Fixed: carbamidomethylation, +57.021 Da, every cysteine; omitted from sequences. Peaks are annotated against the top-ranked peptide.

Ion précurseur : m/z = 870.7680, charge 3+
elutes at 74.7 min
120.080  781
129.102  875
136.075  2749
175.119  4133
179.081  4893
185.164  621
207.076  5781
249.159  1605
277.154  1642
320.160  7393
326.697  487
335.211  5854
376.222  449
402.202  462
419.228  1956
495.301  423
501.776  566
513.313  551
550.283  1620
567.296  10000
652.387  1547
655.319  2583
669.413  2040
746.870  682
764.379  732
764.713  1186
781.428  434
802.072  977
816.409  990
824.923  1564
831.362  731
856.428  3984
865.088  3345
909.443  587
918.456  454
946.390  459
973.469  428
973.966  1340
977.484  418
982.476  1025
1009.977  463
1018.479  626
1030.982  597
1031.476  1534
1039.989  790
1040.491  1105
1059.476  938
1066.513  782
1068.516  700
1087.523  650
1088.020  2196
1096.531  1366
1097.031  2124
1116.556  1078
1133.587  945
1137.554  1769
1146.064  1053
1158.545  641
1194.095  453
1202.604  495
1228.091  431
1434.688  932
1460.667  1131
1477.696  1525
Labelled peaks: 175.119 is y1 +R, 669.413 is y5, 335.211 is y5 2+, 501.776 is y8 2+ +GFE, 1133.587 is y9 +M, 567.296 is y9 2+, 746.870 is y12 2+ +MLD, 824.923 is y13 2+ +R, 982.476 is y16 2+ +EAD, 1039.989 is y17 2+ +D, 1096.531 is y18 2+ +L, 1146.064 is y19 2+ +V, 764.379 is y19 3+, 1202.604 is y20 2+ +L, 802.072 is y20 3+, 207.076 is b1 +(+43.01)-Y, 320.160 is b2 +L, 419.228 is b3 +V, 1477.696 is b12, 652.387 is y5-NH3, 326.697 is y5-NH3 2+, 781.428 is y6-NH3, 1116.556 is y9-NH3, 816.409 is y13-NH3 2+, 909.443 is y15-NH3 2+, 973.469 is y16-H2O 2+, 973.966 is y16-NH3 2+, 1030.982 is y17-H2O 2+, 1031.476 is y17-NH3 2+, 1087.523 is y18-H2O 2+, 1088.020 is y18-NH3 2+, 1137.554 is y19-NH3 2+, 1194.095 is y20-NH3 2+, 1460.667 is b12-NH3, 179.081 is a1, 865.088 is p-NH3 3+, 495.301 is internal-PQIR, 120.080 is immonium F, 136.075 is immonium Y, 764.713 is y19 3+ 13C, 1040.491 is y17 2+ 13C, 1097.031 is y18 2+ 13C
Matches:
1. (+43.01)-YLVLDEADRMLDMGFEPQIRR	firm
Modified residues: carbamylation on the N-terminus; Precursor error: +3.5 ppm; Measured neutral mass: 2609.282 Da; Residues whose order the peaks leave open: E6-D8, M10-D12, G14-E16, P17-R20

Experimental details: Source organism: Homo sapiens. Recorded for this sample: clinical group: histologically normal; time: fetal; material: testis; extract: basic reversed-phase peptide fractionation; method: basic reversed-phase fractionation, LTQ Orbitrap Elite; fraction: 26. The protease here was trypsin. For these spectra the fragmentation method was HCD.